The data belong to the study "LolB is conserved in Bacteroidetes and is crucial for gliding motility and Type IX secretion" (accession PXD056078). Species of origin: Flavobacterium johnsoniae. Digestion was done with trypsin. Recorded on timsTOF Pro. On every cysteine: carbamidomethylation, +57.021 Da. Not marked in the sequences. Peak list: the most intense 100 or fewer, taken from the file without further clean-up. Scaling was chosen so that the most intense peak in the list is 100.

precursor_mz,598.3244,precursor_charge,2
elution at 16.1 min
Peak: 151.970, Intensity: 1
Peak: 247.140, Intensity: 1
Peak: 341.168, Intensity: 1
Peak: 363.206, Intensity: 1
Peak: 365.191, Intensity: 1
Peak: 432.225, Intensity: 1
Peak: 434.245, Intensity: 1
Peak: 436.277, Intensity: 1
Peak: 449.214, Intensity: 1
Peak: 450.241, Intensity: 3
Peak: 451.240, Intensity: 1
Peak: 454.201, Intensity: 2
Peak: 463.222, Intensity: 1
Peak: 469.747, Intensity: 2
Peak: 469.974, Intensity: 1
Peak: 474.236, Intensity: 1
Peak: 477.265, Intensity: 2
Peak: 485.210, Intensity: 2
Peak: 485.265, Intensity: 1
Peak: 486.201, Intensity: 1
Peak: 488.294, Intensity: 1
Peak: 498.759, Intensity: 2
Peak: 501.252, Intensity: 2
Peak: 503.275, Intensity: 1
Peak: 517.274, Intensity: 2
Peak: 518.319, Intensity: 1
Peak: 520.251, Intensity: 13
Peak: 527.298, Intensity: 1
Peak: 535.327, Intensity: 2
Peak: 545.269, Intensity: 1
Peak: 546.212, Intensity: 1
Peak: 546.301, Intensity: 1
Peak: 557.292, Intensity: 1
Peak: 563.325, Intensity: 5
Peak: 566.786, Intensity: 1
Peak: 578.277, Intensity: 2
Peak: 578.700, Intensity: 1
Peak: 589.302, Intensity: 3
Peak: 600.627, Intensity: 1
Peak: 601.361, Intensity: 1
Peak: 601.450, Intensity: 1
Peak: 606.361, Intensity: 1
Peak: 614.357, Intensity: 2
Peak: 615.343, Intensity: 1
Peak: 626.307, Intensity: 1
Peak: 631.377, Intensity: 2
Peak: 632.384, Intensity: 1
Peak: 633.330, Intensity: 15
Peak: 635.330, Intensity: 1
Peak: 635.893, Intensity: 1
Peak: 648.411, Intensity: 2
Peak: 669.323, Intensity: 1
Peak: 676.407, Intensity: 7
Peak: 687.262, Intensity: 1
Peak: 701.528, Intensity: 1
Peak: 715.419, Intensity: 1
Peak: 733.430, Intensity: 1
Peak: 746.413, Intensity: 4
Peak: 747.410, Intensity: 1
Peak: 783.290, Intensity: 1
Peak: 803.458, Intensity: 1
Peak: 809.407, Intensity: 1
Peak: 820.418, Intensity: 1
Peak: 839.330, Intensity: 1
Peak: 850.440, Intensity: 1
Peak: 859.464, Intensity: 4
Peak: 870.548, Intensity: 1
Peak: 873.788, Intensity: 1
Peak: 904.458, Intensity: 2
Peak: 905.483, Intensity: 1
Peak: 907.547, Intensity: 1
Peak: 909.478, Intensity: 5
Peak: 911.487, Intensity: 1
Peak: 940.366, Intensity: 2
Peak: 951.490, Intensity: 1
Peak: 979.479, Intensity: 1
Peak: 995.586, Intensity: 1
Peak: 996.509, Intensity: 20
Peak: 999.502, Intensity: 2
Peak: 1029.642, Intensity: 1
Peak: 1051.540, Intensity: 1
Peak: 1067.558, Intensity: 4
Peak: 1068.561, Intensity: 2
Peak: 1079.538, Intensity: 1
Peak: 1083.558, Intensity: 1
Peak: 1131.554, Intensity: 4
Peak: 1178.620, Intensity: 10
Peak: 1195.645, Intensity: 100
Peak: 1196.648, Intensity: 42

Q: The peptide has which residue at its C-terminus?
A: The residue is arginine (R).

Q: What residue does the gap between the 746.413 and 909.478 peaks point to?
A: Between the peaks lies a gap of 163.065, matching tyrosine (Y), for which the residue mass is 163.063.

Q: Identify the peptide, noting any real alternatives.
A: KASYIIGSNSR [99%]

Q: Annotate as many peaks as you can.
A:
432.225 b4-H2O
450.241 b4
451.240 b4 isotope
463.222 y4
498.759 y9++
520.251 y5
535.327 a5
546.301 b5-NH3
563.325 b5
633.330 y6
648.411 a6
676.407 b6
715.419 b7-H2O
733.430 b7
746.413 y7
747.410 y7 isotope
909.478 y8
979.479 y9-NH3
996.509 y9
1067.558 y10
1068.561 y10 isotope
1195.645 parent
1196.648 parent isotope

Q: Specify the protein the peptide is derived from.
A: Glycosyltransferase, GT2 family (SAMN05444388_102570, A0A1M5JJU8), residues 367 to 377.

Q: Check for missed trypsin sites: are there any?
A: Cleavage was missed after K1, for a total of 1.